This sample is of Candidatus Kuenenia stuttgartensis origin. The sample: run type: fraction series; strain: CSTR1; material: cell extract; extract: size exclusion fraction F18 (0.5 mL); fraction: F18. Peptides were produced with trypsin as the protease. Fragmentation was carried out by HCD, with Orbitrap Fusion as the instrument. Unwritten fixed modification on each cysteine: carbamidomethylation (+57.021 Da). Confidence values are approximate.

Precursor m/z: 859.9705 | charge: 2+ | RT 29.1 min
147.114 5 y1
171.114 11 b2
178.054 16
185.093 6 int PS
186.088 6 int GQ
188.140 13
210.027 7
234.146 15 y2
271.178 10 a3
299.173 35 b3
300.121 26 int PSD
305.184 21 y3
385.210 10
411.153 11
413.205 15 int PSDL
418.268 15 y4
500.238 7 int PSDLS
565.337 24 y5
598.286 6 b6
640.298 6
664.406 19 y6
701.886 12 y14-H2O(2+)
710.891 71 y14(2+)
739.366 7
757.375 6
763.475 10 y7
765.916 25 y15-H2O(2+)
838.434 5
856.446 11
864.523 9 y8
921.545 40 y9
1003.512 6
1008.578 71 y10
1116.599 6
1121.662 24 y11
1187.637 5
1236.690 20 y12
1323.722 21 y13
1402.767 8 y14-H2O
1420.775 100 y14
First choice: IGQPSDLSGTVVFLASK
Estimated confidence: confident
Modifications: none
Elemental formula: C77H127N19O25
Share of listed intensity explained: 85%
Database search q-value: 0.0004
Taxon: Kuenenia stuttgartiensis
Measured neutral mass: 1717.926 Da
Residues whose order the peaks leave open: I1-G2